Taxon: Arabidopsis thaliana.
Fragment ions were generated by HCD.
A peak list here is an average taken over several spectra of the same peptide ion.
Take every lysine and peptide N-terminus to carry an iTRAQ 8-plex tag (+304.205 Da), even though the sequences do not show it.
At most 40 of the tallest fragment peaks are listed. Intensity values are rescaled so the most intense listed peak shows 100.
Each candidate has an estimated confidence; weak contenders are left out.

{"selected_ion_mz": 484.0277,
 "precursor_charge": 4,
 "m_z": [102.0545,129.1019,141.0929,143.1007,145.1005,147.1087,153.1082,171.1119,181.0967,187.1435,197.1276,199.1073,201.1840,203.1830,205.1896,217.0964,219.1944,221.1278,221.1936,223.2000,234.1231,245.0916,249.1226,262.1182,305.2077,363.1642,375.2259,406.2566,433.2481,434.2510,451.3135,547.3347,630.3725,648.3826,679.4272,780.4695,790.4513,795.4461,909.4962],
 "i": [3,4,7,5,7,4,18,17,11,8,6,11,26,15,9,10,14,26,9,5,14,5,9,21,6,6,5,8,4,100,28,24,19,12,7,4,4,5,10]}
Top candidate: EITFNFPTIDK (prob. 0.99)
Modifications: only the fixed ones; Chemical formula: C76[13C]14H141N19[15N]2O25; Calculated mass: 1932.0818 Da; Share of listed intensity explained: 67%; Bonds covered: 8 of 10; Source protein: Ribulose bisphosphate carboxylase large chain (rbcL, O03042); Location: 464-474; Taxon: Arabidopsis thaliana
Annotation:
434.2510: b1
451.3135: y1
221.1278: internal TF-28
547.3347: b2
262.1182: internal FN
630.3725: b3-18
171.1119: internal PT-28
234.1231: internal FN-28
648.3826: b3
181.0967: internal PT-18
199.1073: internal PT
909.4962: b5
249.1226: internal TF
406.2566: a1
679.4272: y3
363.1642: internal TFN
305.2077: tag ion
795.4461: b4
780.4695: y4
102.0545: E immonium